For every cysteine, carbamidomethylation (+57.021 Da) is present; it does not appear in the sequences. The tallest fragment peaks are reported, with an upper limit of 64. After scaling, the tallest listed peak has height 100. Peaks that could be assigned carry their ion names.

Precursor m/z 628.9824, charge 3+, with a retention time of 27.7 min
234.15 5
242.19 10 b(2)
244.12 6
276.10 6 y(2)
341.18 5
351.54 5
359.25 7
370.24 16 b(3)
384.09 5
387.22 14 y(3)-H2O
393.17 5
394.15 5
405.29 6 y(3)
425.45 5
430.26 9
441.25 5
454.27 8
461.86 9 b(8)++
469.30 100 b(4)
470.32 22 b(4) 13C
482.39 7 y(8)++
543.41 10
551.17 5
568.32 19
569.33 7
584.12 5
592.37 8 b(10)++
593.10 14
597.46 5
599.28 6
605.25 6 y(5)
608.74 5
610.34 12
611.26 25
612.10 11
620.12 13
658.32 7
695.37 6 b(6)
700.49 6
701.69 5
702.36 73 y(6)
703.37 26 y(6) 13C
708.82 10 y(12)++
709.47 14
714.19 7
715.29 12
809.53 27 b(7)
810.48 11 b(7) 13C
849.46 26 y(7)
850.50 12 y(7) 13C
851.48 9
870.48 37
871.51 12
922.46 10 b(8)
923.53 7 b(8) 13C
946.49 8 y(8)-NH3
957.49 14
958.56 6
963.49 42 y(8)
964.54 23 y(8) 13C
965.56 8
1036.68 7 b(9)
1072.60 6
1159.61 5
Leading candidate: LQQVPENINFPAEEEK
Chance of being right: 0.99
Mods: none
Cleavages seen: 11 of 15
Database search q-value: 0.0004
Precursor neutral mass: 1883.925 Da
Order not fixed by the main ion series: L1-Q2, P5-E6, A12-E13, E15-K16

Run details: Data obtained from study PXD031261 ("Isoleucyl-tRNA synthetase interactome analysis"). Organism: Homo sapiens. The sample: strain: HEK293T; material: cells; extract: anti-Flag affinity purification eluate, in-gel tryptic digest. Proteolytic enzyme: trypsin. Mass spectrometer Orbitrap Fusion Lumos, fragmentation CID. Low-resolution MS/MS; allow 0.5 m/z on fragment masses.